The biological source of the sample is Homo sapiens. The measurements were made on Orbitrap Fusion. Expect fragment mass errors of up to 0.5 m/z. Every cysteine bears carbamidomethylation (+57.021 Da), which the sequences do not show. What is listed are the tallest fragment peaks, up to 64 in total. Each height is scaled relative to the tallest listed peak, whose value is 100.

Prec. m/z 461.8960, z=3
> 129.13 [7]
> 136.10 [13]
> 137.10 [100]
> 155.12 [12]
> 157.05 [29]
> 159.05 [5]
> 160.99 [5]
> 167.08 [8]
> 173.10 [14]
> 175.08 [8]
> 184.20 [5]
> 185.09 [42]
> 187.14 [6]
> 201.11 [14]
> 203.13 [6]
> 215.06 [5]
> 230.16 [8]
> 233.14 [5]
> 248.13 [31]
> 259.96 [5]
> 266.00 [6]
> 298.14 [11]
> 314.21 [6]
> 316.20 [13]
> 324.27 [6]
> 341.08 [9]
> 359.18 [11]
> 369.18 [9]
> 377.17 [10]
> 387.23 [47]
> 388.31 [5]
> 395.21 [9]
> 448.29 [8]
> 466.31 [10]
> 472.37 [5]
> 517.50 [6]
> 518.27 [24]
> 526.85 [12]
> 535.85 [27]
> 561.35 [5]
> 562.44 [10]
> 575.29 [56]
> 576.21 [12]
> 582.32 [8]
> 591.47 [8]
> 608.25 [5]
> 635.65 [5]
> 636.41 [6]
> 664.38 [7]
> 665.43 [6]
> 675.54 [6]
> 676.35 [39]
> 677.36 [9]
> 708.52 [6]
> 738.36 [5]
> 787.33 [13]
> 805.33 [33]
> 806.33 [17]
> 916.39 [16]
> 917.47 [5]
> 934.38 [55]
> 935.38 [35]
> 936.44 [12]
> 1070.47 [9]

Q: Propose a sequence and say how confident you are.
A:
- LAEK(+8)EETGMAMR(+10) (prob. 99%)

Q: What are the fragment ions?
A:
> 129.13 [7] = ?
> 136.10 [13] = ?
> 137.10 [100] = ?
> 155.12 [12] = ?
> 157.05 [29] = a2
> 159.05 [5] = ?
> 160.99 [5] = ?
> 167.08 [8] = b2-H2O or y1-H2O
> 173.10 [14] = ?
> 175.08 [8] = ?
> 184.20 [5] = ?
> 185.09 [42] = y1 or b2
> 187.14 [6] = ?
> 201.11 [14] = ?
> 203.13 [6] = ?
> 215.06 [5] = ?
> 230.16 [8] = ?
> 233.14 [5] = ?
> 248.13 [31] = ?
> 259.96 [5] = ?
> 266.00 [6] = ?
> 298.14 [11] = y2-H2O
> 314.21 [6] = b3
> 316.20 [13] = y2
> 324.27 [6] = ?
> 341.08 [9] = ?
> 359.18 [11] = ?
> 369.18 [9] = y3-H2O
> 377.17 [10] = ?
> 387.23 [47] = y3
> 388.31 [5] = y3 iso1
> 395.21 [9] = ?
> 448.29 [8] = ?
> 466.31 [10] = ?
> 472.37 [5] = ?
> 517.50 [6] = ?
> 518.27 [24] = y4
> 526.85 [12] = ?
> 535.85 [27] = y9++
> 561.35 [5] = b5-H2O
> 562.44 [10] = ?
> 575.29 [56] = y5
> 576.21 [12] = y5 iso1
> 582.32 [8] = ?
> 591.47 [8] = b11-H2O++ or y10-H2O++
> 608.25 [5] = ?
> 635.65 [5] = ?
> 636.41 [6] = ?
> 664.38 [7] = ?
> 665.43 [6] = ?
> 675.54 [6] = ?
> 676.35 [39] = y6
> 677.36 [9] = y6 iso1
> 708.52 [6] = b6
> 738.36 [5] = ?
> 787.33 [13] = y7-H2O
> 805.33 [33] = y7
> 806.33 [17] = y7 iso1
> 916.39 [16] = y8-H2O
> 917.47 [5] = y8-H2O iso1
> 934.38 [55] = y8
> 935.38 [35] = y8 iso1
> 936.44 [12] = ?
> 1070.47 [9] = y9

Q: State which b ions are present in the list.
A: b3 and b6.

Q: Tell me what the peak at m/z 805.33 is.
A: The peak at m/z 805.33 is assigned to y7, which represents the last 7 residues (ETGMAMR), charge 1+.